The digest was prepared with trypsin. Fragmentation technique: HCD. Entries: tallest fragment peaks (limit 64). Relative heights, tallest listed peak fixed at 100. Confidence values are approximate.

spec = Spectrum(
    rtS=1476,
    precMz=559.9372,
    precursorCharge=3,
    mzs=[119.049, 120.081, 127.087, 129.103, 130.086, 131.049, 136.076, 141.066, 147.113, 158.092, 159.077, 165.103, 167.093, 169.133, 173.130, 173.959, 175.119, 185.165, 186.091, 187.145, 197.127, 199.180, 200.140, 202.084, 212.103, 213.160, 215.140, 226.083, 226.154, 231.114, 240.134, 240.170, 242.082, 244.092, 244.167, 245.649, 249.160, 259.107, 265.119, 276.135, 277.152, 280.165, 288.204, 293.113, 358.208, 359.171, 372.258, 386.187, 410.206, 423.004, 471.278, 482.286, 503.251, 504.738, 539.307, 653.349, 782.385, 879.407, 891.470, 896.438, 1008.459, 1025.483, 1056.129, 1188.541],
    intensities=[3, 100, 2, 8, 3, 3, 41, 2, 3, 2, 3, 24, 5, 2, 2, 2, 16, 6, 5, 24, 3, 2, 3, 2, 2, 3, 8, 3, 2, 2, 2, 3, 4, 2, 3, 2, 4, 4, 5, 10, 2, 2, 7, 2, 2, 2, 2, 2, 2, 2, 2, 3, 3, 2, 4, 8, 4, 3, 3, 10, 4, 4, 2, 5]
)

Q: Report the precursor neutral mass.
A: In daltons, 1676.790, from (m/z − 1.00728) × 3.

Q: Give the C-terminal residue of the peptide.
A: Arginine (R)

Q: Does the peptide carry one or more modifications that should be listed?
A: Yes; carbamidomethylation on H11.

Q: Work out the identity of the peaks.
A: y1 (175.119), y2 (288.204), y3 (482.286), y4 (539.307), y5 (653.349), y7 (896.438), y8 (1025.483), y9 (1188.541), b2 (276.135), y1-NH3 (158.092), y7-NH3 (879.407), y8-NH3 (1008.459), b2-NH3 (259.107), b3-H2O (359.171), int TL-CO (187.145), int TL-H2O (197.127), int TL (215.140), int EN-H2O (226.083), int EN (244.092), int YE-CO (265.119), int YE (293.113), imm. F (120.081), imm. Y (136.076)

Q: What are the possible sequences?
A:
#1 FQTLYENENGH[+57.0215]IR, high, 90%

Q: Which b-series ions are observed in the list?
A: b2.

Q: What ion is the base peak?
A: The ion at m/z 120.081 is imm. F, corresponding to the immonium ion of phenylalanine.

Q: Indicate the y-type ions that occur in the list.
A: y1, y2, y3, y4, y5, y7, y8 and y9.